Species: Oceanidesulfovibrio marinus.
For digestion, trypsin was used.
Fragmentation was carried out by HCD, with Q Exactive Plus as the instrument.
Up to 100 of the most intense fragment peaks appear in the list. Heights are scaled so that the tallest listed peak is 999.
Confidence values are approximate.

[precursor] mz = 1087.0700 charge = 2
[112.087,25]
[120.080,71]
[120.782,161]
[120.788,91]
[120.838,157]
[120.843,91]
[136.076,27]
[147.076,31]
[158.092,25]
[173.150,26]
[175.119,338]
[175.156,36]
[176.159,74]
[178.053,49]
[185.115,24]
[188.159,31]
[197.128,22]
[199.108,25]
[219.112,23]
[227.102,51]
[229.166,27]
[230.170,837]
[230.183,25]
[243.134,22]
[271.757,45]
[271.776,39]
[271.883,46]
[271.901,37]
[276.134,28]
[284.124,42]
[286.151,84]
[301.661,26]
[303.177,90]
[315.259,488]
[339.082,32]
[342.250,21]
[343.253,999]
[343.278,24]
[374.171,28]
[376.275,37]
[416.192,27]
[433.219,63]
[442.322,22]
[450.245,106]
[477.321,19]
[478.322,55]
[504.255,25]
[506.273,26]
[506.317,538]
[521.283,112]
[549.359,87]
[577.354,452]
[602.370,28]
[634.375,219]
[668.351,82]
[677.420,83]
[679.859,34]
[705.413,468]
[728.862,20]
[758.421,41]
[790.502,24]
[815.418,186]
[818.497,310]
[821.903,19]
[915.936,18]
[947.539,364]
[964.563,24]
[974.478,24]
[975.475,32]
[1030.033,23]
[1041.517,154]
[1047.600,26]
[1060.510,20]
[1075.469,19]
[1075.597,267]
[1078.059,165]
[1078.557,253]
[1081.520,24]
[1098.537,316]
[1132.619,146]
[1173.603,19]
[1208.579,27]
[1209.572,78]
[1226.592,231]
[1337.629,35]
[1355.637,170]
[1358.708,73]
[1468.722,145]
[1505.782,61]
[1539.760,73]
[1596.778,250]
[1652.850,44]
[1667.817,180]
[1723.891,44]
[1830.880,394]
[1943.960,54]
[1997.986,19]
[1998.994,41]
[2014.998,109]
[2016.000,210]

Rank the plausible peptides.
[+229.1629]-IYAGALEQGPEFFAFQR
Conf.: very strong

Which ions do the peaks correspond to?
b1 at 343.253, cleaved tag at 230.170, b2 at 506.317, a1 at 315.259, b5 at 705.413, b3 at 577.354, y16 at 1830.880, b7 at 947.539, y1 at 175.119, y9 at 1098.537, b6 at 818.497, b8 at 1075.597, precursor-NH3++ at 1078.557, y14 at 1596.778, y10 at 1226.592, b4 at 634.375, y6 at 815.418, y15 at 1667.817, y11 at 1355.637, precursor-H2O++ at 1078.059, y8 at 1041.517, b9 at 1132.619, y12 at 1468.722, y4 at 521.283, y3 at 450.245, y2 at 303.177, a3 at 549.359, y2-NH3 at 286.151, a5 at 677.420, y5 at 668.351, y10-NH3 at 1209.572, b11 at 1358.708, y13 at 1539.760, immonium F at 120.080, y3-NH3 at 433.219, b12 at 1505.782, a2 at 478.322, int PE at 227.102, b14 at 1723.891, b13 at 1652.850, int GPE at 284.124, y11-H2O at 1337.629, int PEF at 374.171, int FQ at 276.134, y10-H2O at 1208.579, immonium Y at 136.076, a8 at 1047.600, int PE-CO at 199.108, immonium R-NH3 at 112.087, y4-NH3 at 504.255, y1-NH3 at 158.092, a6 at 790.502, int FA at 219.112, int LE at 243.134, y16++ at 915.936